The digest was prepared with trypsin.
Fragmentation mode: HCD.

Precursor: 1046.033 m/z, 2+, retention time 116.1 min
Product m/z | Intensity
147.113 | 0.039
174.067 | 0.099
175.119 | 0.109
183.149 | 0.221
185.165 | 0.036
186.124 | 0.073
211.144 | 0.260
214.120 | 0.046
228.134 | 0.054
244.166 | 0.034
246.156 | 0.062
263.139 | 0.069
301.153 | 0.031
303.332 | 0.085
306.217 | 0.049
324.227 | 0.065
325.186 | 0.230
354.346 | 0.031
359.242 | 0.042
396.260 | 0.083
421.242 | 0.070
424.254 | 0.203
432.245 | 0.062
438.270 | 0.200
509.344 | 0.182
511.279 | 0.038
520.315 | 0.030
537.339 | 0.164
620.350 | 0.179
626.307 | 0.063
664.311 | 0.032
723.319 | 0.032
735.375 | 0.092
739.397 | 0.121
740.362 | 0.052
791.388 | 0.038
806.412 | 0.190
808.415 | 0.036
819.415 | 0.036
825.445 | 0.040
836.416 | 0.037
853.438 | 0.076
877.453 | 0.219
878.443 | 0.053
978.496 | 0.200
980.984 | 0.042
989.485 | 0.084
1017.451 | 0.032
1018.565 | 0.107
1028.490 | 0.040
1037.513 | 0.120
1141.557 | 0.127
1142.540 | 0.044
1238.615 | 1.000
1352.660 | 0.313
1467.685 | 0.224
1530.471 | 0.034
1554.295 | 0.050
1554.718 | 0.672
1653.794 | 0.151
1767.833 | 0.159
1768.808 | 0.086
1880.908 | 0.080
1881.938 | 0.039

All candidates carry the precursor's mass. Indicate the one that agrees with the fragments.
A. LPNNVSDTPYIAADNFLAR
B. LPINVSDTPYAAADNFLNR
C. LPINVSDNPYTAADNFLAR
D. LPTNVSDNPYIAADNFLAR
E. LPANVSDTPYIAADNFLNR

(C)

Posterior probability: 99%
Annotated peaks:
175.119	y1
183.149	a2
186.124	internal NV-CO
211.144	b2
214.120	internal NV
228.134	internal IN
246.156	y2
306.217	b3-H2O
324.227	b3
325.186	internal PIN
359.242	y3
421.242	b4-NH3
424.254	internal PINV
438.270	b4
509.344	a5
520.315	b5-NH3
537.339	b5
620.350	y5
735.375	y6
739.397	b7
806.412	y7
825.445	a8
836.416	b8-NH3
853.438	b8
877.453	y8
978.496	y9
989.485	y18²⁺
1037.513	p-NH3²⁺
1141.557	y10
1238.615	y11
1352.660	y12
1467.685	y13
1554.718	y14
1653.794	y15
1767.833	y16
1880.908	y17